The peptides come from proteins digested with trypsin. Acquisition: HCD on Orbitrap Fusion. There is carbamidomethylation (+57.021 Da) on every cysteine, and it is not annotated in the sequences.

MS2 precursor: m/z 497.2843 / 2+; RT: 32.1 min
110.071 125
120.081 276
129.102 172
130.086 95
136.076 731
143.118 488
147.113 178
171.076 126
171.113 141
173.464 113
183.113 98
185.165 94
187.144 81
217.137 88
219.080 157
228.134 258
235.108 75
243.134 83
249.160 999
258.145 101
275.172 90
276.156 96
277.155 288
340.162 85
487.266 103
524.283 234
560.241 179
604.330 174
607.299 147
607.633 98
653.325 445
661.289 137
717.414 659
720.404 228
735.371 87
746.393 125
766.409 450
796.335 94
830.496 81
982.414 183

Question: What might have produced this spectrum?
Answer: YILSEIQK 0.95

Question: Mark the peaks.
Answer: 129.102 is y1-H2O, 130.086 is y1-NH3, 136.076 is imm Y, 147.113 is y1, 243.134 is EI internal, 249.160 is a2, 258.145 is y2-NH3, 275.172 is y2, 277.155 is b2, 604.330 is y5, 717.414 is y6, 830.496 is y7

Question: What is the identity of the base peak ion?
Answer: The ion a2 gives the peak at m/z 249.160; it corresponds to the first 2 residues (YI), charge 1+, minus CO.